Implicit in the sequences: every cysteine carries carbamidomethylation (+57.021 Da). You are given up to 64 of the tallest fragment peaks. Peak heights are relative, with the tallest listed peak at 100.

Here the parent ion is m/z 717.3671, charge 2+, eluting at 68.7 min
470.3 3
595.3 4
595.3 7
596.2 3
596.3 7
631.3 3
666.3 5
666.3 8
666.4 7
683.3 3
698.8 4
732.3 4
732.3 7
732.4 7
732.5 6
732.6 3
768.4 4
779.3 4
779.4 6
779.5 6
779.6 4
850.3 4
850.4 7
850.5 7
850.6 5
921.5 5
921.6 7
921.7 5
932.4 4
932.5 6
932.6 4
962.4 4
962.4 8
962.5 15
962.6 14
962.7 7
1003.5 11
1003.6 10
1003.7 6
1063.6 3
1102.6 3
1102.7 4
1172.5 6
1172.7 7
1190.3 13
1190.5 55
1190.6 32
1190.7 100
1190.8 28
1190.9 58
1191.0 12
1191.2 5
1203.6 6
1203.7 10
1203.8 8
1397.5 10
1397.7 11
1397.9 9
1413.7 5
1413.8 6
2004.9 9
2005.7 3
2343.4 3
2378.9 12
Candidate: NEPTAAALAYGLDK
Estimated probability: 75%
Other contenders: NEPTAAALAYGIDK - 10%; anything else - 15%
Assigned peaks (top candidate):
* 595.3 = y5
* 596.2 = y5 13C
* 666.3 = y6
* 768.4 = b8
* 779.4 = y7
* 850.5 = y8
* 921.6 = y9
* 1190.7 = y12

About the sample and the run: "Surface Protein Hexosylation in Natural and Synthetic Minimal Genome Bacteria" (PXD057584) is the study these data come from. Species listed for the study: Mycoplasmoides genitalium G37 and Mycoplasma mycoides subsp. capri str. GM12. Experimental condition: strain: JCVI-Syn3A; material: membrane-enriched cell fraction; genotype: synthetic minimal genome; medium: SP4 medium with 3 mg/mL maltose; time: stationary phase; extract: trypsin/Lys-C digest, C18 cleanup. Proteolysis was carried out with trypsin. Acquired on LTQ Orbitrap Velos Pro. Low-resolution MS/MS; allow 0.5 m/z on fragment masses.